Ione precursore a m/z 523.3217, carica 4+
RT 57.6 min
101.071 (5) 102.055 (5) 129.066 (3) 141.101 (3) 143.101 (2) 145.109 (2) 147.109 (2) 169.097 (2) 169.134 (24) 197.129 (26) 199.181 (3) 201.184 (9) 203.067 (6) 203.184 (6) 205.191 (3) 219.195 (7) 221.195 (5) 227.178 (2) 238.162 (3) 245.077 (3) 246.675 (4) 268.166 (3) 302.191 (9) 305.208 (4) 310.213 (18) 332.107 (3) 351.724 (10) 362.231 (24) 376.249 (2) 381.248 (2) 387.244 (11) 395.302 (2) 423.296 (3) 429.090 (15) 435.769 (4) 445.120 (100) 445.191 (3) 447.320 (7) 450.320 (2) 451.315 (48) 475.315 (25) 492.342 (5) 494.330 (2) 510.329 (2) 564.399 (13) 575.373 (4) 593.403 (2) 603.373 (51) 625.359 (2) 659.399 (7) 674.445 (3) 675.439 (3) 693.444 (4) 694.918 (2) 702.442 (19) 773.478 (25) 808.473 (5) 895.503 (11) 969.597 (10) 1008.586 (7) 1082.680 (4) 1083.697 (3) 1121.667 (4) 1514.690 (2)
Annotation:
101.071,imm Q
102.055,imm E
141.101,internal-AP-CO
169.097,internal-AP
169.134,internal-PV-CO
197.129,internal-PV
199.181,internal-LL-CO
203.067,internal-SD
227.178,internal-LL
245.077,internal-DE
268.166,internal-VAP
305.208,cleaved tag
310.213,internal-PVL
332.107,internal-SDE
362.231,b1
381.248,internal-APVL
423.296,internal-PVLL
445.191,internal-LSDE
447.320,a2
451.315,y1
475.315,b2
510.329,internal-PVLLS
564.399,y2
575.373,a3
603.373,b3
625.359,internal-PVLLSD
659.399,y9++
674.445,a4
675.439,y3-H2O
693.444,y3
694.918,y10++
702.442,b4
773.478,b5
808.473,y4
895.503,y5
969.597,b7
1008.586,y6
1082.680,b8
1083.697,b8 iso1
1121.667,y7
Best candidate: (itraq8)-GLQVAPVLLSDELK(itraq8) - 99%
Modified residues: an iTRAQ 8-plex tag on the N-terminus and an iTRAQ 8-plex tag on K14 | Molecular formula: C81[13C]14H164N22[15N]2O27 | Precursor mass error: -1.5 ppm | Bonds covered: 12 of 13 | Neutral mass: 2089.258 Da | Order not fixed by the main ion series: P6-V7

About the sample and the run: Sample organism: Rattus rattus. Sample details: material: INS-1E insulinoma cells; strain: INS-1E. Proteolysis: trypsin. Tandem mass spectra were obtained on LTQ Orbitrap Velos by means of HCD fragmentation.